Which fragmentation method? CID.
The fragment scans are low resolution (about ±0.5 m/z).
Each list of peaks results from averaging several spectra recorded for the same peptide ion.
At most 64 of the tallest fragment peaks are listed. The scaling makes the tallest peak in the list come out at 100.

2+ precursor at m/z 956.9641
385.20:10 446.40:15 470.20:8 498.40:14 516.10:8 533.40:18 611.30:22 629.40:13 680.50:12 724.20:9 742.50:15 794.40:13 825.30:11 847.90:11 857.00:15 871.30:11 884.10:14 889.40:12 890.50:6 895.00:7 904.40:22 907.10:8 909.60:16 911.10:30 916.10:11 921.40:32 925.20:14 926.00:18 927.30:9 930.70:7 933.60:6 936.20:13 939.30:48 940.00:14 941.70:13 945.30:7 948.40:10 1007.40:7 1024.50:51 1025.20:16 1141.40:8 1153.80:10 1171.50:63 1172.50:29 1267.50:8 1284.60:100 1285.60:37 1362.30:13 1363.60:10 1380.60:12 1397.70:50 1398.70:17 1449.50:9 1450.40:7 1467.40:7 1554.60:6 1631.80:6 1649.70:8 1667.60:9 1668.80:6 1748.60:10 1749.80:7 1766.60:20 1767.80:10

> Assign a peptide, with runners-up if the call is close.
EASDIILM[Oxidation]DDNFSSIVK
P(correct): 0.99

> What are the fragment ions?
385.20: b(4)-H2O
446.40: y(4)
498.40: b(5)-H2O
516.10: b(5)
533.40: y(5)
611.30: b(6)-H2O
629.40: b(6)
680.50: y(6)
742.50: b(7)
794.40: y(7)
857.00: y(15)^2+
889.40: b(8)
890.50: b(8) isotope
909.60: y(8)
1007.40: y(9)-NH3
1024.50: y(9)
1171.50: y(10)
1172.50: y(10) isotope
1284.60: y(11)
1285.60: y(11) isotope
1363.60: b(12)-NH3
1380.60: b(12)
1397.70: y(12)
1398.70: y(12) isotope
1554.60: b(14)
1649.70: b(15)-H2O
1667.60: b(15)